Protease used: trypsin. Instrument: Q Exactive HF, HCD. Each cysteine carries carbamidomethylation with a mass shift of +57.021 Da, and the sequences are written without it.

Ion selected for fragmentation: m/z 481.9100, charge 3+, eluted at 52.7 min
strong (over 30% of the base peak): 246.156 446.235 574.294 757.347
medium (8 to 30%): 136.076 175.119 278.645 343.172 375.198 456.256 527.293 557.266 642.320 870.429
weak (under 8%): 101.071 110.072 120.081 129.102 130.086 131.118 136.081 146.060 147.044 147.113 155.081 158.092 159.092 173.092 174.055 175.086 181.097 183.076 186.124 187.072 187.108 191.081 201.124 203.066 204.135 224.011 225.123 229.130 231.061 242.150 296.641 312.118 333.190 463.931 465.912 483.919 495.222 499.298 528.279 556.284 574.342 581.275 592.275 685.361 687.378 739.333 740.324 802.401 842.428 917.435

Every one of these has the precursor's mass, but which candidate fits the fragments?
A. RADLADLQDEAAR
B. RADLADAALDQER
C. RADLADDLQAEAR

Selected: C, RADLADDLQAEAR.

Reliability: 99%
Annotated peaks:
- 101.071: imm(Q)
- 158.092: y1-NH3
- 175.119: y1
- 187.072: internal AD
- 203.066: internal DD-CO
- 229.130: y2-NH3
- 231.061: internal DD
- 242.150: internal LQ
- 246.156: y2
- 278.645: y5-H2O 2+
- 343.172: b3
- 375.198: y3
- 446.235: y4
- 456.256: b4
- 499.298: a5
- 527.293: b5
- 556.284: y5-H2O
- 557.266: y5-NH3
- 574.294: y5
- 642.320: b6
- 687.378: y6
- 739.333: b7-H2O
- 740.324: b7-NH3
- 757.347: b7
- 802.401: y7
- 870.429: b8
- 917.435: y8